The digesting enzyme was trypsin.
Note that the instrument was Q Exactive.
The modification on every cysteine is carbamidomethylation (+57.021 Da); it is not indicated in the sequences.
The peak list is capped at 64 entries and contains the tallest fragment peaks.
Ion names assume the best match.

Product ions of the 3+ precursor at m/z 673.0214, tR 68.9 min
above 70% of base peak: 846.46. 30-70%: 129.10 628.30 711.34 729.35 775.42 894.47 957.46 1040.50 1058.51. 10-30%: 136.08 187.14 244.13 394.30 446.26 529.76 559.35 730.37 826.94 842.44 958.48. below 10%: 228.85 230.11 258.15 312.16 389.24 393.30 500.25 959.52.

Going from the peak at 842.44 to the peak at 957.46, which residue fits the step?
Delta = 115.02; match: aspartate (D) (residue mass 115.03).

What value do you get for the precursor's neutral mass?
That works out to 2016.042 Da: (m/z − 1.00728) × 3.

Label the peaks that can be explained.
{"y1-H2O": 129.10, "internal GAT": 230.11, "y2-H2O": 258.15, "y3": 389.24, "y4": 446.26, "b4": 500.25, "b10++": 529.76, "y5": 559.35, "b6": 628.30, "b7-H2O": 711.34, "b7": 729.35, "y7": 775.42, "b8": 842.44, "y8": 846.46, "b9": 957.46, "y9": 959.52, "b10-H2O": 1040.50, "b10": 1058.51}

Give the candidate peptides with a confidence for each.
RVEDGATLDTIASELGLEK
Confidence: 99%